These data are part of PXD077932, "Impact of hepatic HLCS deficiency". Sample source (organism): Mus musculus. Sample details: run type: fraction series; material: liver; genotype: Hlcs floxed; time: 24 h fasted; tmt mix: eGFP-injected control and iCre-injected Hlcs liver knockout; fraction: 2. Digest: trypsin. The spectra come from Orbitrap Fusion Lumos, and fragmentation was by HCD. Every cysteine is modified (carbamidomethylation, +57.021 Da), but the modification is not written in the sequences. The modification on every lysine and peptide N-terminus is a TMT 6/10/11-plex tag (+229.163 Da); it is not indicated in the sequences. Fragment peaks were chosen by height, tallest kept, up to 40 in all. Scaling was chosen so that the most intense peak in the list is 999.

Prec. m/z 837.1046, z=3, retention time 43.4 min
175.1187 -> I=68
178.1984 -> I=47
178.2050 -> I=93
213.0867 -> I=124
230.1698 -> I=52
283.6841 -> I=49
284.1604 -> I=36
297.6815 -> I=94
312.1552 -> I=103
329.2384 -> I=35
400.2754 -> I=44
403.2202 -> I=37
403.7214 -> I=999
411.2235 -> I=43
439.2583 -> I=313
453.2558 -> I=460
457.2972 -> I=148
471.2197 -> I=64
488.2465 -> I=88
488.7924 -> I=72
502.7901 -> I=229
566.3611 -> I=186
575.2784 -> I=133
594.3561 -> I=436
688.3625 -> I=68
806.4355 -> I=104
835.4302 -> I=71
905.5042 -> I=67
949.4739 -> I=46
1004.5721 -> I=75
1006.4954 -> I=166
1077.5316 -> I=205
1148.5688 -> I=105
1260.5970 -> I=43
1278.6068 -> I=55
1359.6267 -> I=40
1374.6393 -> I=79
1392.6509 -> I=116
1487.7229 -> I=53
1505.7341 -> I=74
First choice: no reliable match
Measured neutral mass: 2508.292 Da